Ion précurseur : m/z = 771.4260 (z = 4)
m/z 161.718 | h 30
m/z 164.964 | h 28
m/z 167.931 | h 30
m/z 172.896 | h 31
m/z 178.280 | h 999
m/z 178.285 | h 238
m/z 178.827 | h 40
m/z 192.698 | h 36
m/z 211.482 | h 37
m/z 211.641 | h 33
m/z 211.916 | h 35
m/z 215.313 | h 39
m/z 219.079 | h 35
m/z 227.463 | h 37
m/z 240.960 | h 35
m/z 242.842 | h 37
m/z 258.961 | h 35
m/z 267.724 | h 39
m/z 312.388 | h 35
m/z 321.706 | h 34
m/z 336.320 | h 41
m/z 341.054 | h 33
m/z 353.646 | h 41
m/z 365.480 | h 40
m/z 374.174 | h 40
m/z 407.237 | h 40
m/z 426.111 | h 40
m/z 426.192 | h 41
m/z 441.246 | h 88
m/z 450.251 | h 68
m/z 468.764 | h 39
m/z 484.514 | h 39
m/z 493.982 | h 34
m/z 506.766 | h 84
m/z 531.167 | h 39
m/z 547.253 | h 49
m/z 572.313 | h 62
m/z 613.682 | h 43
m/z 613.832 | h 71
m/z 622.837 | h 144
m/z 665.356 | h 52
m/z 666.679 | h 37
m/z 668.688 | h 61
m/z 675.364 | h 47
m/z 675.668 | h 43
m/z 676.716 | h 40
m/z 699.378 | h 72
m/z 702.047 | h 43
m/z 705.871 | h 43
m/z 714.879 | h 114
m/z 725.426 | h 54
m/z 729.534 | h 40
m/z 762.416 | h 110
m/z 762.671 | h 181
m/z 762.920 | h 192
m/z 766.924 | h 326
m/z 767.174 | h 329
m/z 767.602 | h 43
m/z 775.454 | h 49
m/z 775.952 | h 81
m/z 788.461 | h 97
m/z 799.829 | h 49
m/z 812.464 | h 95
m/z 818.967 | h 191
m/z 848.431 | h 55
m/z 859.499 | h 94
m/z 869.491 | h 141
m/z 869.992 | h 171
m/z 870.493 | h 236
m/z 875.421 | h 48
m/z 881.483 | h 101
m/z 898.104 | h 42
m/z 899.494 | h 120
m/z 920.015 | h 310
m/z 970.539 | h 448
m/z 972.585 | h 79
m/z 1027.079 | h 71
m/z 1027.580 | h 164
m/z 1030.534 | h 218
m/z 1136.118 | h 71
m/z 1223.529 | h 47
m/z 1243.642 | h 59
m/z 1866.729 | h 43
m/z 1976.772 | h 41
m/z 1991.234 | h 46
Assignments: 788.461: y7 | 859.499: y8 +A | 972.585: y9 +L | 775.454: y14++ | 818.967: y15++ +S | 869.491: y16++ +T | 920.015: y17++ +T | 613.682: y17+++ | 970.539: y18++ +T | 1027.079: y19++ +L | 1136.118: y21++ +SM | 699.378: b6 | 812.464: b7 +L | 899.494: b8 +S | 450.251: b8++ | 1030.534: b9 +M | 572.313: b10++ +L | 622.837: b11++ +T | 881.483: b8-H2O | 441.246: b8-H2O++ | 506.766: b9-H2O++ | 613.832: b11-H2O++ | 714.879: b13-H2O++ | 766.924: p-H2O++++ | 767.174: p-NH3++++ | 219.079: int. SM | 775.952: y14++ M+1 | 869.992: y16++ M+1 | 870.493: y16++ M+2 | 1027.580: y19++ M+1
Candidate sequences:
#1 DRVQSILSMLTTTSTSYLLLASLDVARK | fairly confident
PTMs: none
Elemental formula: C134H232N36O44S
Taxon: Bacillus subtilis

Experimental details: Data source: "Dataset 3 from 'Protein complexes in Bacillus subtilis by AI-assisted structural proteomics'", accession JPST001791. Organism(s): Bacillus subtilis subsp. subtilis str. 168. Sample details: strain: 168; material: cells, soluble proteome; treatment: in-cell crosslinking with DSSO; extract: crosslinked peptides enriched by cation exchange and size exclusion chromatography. Digestion enzyme: trypsin. Instrument = Orbitrap Fusion Lumos.